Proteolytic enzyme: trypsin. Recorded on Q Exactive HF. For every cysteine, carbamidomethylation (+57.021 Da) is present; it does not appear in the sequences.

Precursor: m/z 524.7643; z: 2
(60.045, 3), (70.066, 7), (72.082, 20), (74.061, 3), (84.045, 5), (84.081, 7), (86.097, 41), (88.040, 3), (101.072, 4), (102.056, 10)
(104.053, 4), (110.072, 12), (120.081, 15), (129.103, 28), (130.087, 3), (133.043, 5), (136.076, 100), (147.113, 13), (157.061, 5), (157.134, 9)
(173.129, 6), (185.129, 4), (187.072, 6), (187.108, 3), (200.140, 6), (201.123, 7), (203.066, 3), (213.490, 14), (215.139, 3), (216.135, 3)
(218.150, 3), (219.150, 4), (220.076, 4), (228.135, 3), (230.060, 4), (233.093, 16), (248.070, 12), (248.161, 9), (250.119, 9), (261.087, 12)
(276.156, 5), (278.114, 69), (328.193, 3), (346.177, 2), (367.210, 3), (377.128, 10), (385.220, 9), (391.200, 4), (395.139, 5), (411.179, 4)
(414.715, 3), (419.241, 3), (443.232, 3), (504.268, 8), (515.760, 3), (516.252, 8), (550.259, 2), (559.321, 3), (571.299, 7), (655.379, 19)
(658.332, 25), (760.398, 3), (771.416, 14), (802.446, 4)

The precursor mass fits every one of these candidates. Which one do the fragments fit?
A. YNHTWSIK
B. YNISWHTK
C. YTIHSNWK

Choice B, YNISWHTK. b and y ions that find a matching peak: 4 for A, 9 for B and 2 for C.

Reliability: very high
Annotated peaks: 60.045 [imm S]; 74.061 [imm T]; 84.081 [imm K-17]; 86.097 [imm L/I]; 110.072 [imm H]; 129.103 [y1-18]; 130.087 [y1-17]; 136.076 [imm Y]; 147.113 [y1]; 173.129 [internal-IS-28]; 200.140 [internal-NI-28]; 201.123 [internal-IS]; 228.135 [internal-NI]; 248.161 [y2]; 250.119 [a2]; 261.087 [b2-17]; 278.114 [b2]; 367.210 [y3-18]; 385.220 [y3]; 391.200 [b3]; 411.179 [internal-SWH]; 443.232 [y7^2+]; 515.760 [prec-18^2+]; 516.252 [prec-17^2+]; 571.299 [y4]; 658.332 [y5]; 771.416 [y6]